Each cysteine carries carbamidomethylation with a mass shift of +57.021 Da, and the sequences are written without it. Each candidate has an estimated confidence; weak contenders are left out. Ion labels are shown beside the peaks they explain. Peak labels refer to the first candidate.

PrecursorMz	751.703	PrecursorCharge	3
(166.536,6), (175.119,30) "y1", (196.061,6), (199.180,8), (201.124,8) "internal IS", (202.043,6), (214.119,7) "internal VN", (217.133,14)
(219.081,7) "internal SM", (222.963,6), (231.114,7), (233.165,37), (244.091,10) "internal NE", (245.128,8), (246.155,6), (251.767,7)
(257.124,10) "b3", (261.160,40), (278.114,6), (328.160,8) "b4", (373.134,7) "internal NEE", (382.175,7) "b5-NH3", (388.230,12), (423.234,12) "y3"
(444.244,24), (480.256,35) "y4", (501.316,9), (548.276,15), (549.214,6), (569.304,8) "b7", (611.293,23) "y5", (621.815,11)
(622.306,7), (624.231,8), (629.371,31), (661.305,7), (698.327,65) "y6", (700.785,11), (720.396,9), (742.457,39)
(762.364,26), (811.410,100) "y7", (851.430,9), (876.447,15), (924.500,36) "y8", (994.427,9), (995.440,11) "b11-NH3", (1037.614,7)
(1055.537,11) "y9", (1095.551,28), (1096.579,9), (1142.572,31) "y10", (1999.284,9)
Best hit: GAQAAAVNEEAVSMIISMGFTR
Probability: 0.99
Chemical formula: C95H157N27O32S2
Calculated mass: 2252.0929 Da
Explained intensity: 48%
Backbone bonds with an ion: 12 of 21
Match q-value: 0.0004
Taxon: Nematostella vectensis
Measured neutral mass: 2252.087 Da

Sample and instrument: The specimen is from Nematostella vectensis. Enzyme used for proteolysis: trypsin. Tandem mass spectra were obtained on Q Exactive. Fragment peaks have been charge-reduced to 1+ wherever their charge could be determined.